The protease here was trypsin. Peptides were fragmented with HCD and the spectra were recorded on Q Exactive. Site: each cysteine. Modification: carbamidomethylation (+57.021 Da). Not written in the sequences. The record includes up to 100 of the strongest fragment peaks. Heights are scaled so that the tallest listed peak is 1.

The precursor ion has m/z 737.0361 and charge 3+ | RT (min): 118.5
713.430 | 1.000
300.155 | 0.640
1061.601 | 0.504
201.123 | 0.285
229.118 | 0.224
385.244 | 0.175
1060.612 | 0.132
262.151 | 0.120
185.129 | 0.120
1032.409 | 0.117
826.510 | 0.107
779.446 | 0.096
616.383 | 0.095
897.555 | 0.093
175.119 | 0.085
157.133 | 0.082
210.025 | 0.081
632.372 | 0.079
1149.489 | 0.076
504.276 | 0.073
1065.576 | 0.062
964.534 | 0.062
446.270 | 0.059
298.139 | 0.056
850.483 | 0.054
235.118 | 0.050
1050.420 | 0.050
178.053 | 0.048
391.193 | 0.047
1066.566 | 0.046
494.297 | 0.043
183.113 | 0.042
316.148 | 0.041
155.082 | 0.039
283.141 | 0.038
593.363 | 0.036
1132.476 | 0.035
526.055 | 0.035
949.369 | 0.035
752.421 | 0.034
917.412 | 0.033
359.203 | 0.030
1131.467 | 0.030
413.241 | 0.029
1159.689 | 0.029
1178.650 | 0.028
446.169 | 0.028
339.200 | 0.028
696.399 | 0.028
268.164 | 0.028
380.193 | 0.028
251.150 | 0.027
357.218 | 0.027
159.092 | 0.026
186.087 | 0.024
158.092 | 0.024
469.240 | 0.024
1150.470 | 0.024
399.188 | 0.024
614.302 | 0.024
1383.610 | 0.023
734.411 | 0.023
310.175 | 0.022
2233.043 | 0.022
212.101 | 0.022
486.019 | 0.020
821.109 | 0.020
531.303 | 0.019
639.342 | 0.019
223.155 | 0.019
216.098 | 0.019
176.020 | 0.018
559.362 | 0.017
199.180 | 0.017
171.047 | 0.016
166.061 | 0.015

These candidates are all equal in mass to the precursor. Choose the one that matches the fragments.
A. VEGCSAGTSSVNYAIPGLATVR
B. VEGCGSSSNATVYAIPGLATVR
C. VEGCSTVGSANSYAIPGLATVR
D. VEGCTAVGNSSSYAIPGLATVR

B

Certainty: firm
Annotation: [(175.119, "y1"), (446.270, "y4"), (559.362, "y5"), (616.383, "y6"), (713.430, "y7"), (357.218, "y7^2"), (826.510, "y8"), (897.555, "y9"), (1060.612, "y10"), (1159.689, "y11"), (229.118, "b2"), (446.169, "b4"), (949.369, "b10"), (1050.420, "b11"), (1149.489, "b12"), (1383.610, "b14"), (158.092, "y1-NH3"), (696.399, "y7-NH3"), (1032.409, "b11-H2O"), (1131.467, "b12-H2O"), (1132.476, "b12-NH3"), (201.123, "a2"), (155.082, "int. PG"), (186.087, "int. NA"), (268.164, "int. IPG"), (385.244, "int. LATV")]
Further peaks fit a co-eluting peptide: LADIPNASVVALYK (2+, m/z 737.42): b2 185.129, b3 300.155, y2 310.175, b4 413.241, y4 494.297, y5 593.363, y10 1061.601